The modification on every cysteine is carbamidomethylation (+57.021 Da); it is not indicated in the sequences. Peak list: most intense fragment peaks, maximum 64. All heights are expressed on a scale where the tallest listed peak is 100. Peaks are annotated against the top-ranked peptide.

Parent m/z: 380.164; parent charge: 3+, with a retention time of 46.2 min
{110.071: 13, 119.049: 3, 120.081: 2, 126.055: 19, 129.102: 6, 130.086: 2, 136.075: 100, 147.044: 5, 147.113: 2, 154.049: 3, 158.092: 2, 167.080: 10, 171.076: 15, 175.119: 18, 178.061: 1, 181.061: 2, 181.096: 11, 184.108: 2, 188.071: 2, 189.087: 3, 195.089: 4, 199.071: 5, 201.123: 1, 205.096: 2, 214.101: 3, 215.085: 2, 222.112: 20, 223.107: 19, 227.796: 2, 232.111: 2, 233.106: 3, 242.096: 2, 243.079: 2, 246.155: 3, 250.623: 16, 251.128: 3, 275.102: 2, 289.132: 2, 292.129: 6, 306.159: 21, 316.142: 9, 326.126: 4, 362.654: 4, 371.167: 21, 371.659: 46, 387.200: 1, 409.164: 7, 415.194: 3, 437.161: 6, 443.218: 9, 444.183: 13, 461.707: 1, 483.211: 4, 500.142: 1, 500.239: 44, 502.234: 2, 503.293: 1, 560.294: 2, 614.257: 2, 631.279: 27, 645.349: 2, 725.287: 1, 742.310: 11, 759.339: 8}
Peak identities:
imm. H 110.071
imm. Y 136.075
y1-NH3 158.092
y1 175.119
a2 189.087
int GH 195.089
b2-H2O 199.071
y3²⁺ 222.112
y4²⁺ 250.623
y2-NH3 289.132
int YQ 292.129
y2 306.159
y5²⁺ 316.142
int MGH 326.126
y6-NH3²⁺ 371.659
y3 443.218
y7²⁺ 461.707
y4-NH3 483.211
y4 500.239
y5-NH3 614.257
y5 631.279
y6-NH3 742.310
y6 759.339
Rank 1: ESYQMGHMR (confidence 99%)
From protein: Disintegrin and metalloproteinase domain-containing protein 10 (Adam10, O35598) | Location: 740-748 | Measured neutral mass: 1137.470 Da | Order taken from the database: E1-S2

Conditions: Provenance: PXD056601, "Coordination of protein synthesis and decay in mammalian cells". The sample under study is from Mus musculus. Proteolysis: trypsin. Instrument: Orbitrap Exploris 480 (fragmentation by HCD).